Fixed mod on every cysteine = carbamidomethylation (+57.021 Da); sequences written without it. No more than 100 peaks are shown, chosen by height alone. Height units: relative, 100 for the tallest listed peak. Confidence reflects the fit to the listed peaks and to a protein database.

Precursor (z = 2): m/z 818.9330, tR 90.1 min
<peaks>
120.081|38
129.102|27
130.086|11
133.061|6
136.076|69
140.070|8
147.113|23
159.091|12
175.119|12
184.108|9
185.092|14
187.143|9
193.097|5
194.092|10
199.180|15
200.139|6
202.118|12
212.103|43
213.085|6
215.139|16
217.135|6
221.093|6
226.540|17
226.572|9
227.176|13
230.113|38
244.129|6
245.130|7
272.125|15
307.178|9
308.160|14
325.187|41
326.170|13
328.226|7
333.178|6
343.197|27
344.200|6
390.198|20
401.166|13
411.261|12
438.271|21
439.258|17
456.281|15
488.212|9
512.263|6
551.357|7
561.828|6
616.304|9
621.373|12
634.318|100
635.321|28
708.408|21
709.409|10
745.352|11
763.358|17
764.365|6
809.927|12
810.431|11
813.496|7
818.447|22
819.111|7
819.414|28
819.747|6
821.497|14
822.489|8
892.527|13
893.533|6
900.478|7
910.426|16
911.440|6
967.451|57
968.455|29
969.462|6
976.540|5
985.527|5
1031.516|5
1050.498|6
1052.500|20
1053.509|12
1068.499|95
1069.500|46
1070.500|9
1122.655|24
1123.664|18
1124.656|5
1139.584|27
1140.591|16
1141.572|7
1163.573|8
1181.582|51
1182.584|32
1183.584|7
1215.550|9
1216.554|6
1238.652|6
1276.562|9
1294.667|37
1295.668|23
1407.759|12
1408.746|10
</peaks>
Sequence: QTILLTGFEPFGGEK, very strong
Molecular formula: C76H117N17O23; Monoisotopic mass: 1635.8508 Da; Mass error: +0.4 ppm; Intensity explained: 63%; Bond coverage: 11 of 14; Protein: Pyroglutamyl-peptidase I (Ferpe_1124, H9UCI2); Neutral mass: 1635.851 Da
Peak assignments:
120.081,imm. F
129.102,y(1)-18
130.086,y(1)-17
147.113,y(1)
187.143,int(TI-28)
199.180,int(IL-28)
202.118,a(2)
212.103,b(2)-18
213.085,b(2)-17
215.139,int(TI)
217.135,int(PF-28)
227.176,int(IL)
230.113,b(2)
245.130,int(PF)
325.187,b(3)-18
326.170,b(3)-17
333.178,y(3)
343.197,b(3)
344.200,b(3) isotope
390.198,y(4)
438.271,b(4)-18
439.258,b(4)-17
456.281,b(4)
488.212,int(PFGGE)
551.357,b(5)-18
616.304,y(6)-18
634.318,y(6)
635.321,y(6) isotope
745.352,y(7)-18
763.358,y(7)
764.365,y(7) isotope
809.927,prec-18^2
810.431,prec-18^2 isotope
910.426,y(8)
967.451,y(9)
968.455,y(9) isotope
969.462,y(9) 2nd isotope
985.527,b(9)-18
1068.499,y(10)
1069.500,y(10) isotope
1070.500,y(10) 2nd isotope
1163.573,y(11)-18
1181.582,y(11)
1182.584,y(11) isotope
1183.584,y(11) 2nd isotope
1294.667,y(12)
1295.668,y(12) isotope
1407.759,y(13)

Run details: Taxon: Fervidobacterium pennivorans DSM 9078. Experimental condition: strain: DSM 9078; genome: CP003260. Digestion protease: trypsin. Source instrument: Orbitrap Exploris 480.